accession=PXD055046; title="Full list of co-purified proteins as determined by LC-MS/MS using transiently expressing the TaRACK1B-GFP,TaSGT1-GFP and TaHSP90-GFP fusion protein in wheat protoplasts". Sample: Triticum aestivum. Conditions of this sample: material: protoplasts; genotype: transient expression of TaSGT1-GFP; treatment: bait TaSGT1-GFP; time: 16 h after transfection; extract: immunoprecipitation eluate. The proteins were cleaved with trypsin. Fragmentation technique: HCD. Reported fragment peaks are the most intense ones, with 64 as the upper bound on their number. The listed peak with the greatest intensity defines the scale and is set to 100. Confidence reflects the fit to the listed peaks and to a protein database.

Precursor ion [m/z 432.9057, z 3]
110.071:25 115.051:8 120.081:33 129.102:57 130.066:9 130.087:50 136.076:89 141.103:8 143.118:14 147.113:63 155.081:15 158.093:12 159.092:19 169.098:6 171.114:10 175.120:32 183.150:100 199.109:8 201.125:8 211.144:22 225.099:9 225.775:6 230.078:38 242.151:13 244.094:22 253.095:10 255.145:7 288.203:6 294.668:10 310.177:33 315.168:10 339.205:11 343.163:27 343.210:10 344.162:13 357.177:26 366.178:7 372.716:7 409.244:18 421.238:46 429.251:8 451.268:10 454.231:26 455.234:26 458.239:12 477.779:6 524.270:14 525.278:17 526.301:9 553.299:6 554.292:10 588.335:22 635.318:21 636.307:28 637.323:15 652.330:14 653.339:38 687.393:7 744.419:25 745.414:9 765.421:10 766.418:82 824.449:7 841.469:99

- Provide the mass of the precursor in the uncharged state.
  It comes to 1295.695 Da, via (m/z − 1.00728) × 3.

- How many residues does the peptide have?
  It has 12 residues.

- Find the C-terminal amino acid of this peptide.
  R, that is, arginine.

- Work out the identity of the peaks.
  175.120,y(1)
288.203,y(2)
451.268,y(3)
588.335,y(4)
294.668,y(4) 2+
687.393,y(5)
744.419,y(6)
372.716,y(6) 2+
841.469,y(7)
421.238,y(7) 2+
477.779,y(8) 2+
171.114,b(2)
343.163,b(4)
553.299,b(6)
158.093,y(1)-NH3
824.449,y(7)-NH3
143.118,a(2)
315.168,a(4)
230.078,int. GGD
110.071,imm H
136.076,imm Y

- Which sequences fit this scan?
    IGGDLPGVHYIR (almost certain)